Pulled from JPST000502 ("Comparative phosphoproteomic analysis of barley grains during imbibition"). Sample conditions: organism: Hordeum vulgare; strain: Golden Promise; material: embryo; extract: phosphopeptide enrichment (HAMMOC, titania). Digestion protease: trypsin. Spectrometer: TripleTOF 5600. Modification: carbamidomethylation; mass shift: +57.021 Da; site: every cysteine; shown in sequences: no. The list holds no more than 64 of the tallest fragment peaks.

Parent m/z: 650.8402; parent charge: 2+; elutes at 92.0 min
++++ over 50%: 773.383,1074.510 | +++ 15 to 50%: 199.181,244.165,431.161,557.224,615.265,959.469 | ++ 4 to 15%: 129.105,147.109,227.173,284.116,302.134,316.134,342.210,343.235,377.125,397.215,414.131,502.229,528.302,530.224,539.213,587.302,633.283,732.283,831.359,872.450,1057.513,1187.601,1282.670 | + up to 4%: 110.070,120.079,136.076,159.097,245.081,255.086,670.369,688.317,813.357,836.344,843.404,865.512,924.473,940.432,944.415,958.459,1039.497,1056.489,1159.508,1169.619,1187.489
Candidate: LLDSVWEDVPK
Conf.: confident
Other candidates: n/a
Modified residues: none
Theoretical neutral mass: 1299.6711 Da
Mass error: -4.0 ppm
Backbone bonds with an ion: 8 of 10
Neutral mass: 1299.666 Da
Matched peaks: {"199.18": "a2", "227.17": "b2", "244.17": "y2", "302.13": "int. DSV", "343.24": "y3", "502.23": "int. SVWE", "528.30": "b5", "530.22": "int. VWED", "587.30": "y5", "773.38": "y6", "872.45": "y7", "940.43": "b8-H2O", "958.46": "b8", "959.47": "y8", "1039.50": "b9-H2O", "1056.49": "y9-H2O", "1057.51": "b9", "1074.51": "y9", "1187.60": "y10"}